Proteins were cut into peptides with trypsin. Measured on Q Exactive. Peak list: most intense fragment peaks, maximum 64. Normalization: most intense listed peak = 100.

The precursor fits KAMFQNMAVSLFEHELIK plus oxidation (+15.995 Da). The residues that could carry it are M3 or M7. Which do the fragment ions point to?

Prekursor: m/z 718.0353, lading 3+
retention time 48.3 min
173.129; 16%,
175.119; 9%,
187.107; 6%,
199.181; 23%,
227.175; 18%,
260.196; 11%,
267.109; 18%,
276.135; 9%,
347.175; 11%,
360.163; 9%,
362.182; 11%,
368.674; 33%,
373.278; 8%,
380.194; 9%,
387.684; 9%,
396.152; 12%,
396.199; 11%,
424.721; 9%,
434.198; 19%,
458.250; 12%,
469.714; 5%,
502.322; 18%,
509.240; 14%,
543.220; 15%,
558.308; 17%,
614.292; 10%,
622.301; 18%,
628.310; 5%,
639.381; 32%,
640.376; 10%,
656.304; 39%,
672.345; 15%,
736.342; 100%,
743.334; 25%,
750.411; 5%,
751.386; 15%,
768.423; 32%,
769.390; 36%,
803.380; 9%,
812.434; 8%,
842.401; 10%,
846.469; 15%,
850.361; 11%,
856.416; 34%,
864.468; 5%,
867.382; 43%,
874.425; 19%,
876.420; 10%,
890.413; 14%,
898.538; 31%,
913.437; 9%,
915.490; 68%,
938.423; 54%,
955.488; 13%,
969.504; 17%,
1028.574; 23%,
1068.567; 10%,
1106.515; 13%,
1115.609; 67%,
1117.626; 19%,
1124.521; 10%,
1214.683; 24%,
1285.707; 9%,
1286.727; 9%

The modification lies on M3, hence KAM[+15.9949]FQNMAVSLFEHELIK. With the modification on M3 there is a fit to b6++ at 368.674, b5 at 622.301 and b6 at 736.342; with it on M7 there is not.

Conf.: very strong
Fragment assignments: int VS (187.107) | int LI-CO (199.181) | int LI (227.175) | y2 (260.196) | int EH (267.109) | int FQ (276.135) | b3 (347.175) | b6-NH3++ (360.163) | int HEL-H2O (362.182) | b6++ (368.674) | y3 (373.278) | int HEL (380.194) | int EHE (396.152) | b7++ (434.198) | y7++ (458.250) | b8++ (469.714) | y4 (502.322) | int FEHE (543.220) | y9++ (558.308) | b5 (622.301) | y5 (639.381) | b6-CH4SO (672.345) | b6 (736.342) | y6-H2O (750.411) | y6 (768.423) | b7-CH4SO (803.380) | b7-NH3 (850.361) | b7 (867.382) | b8-CH4SO (874.425) | b15++ (890.413) | y7 (915.490) | b8 (938.423) | y8 (1028.574) | b10-H2O (1106.515) | y9 (1115.609) | b10 (1124.521) | y10 (1214.683) | y11 (1285.707)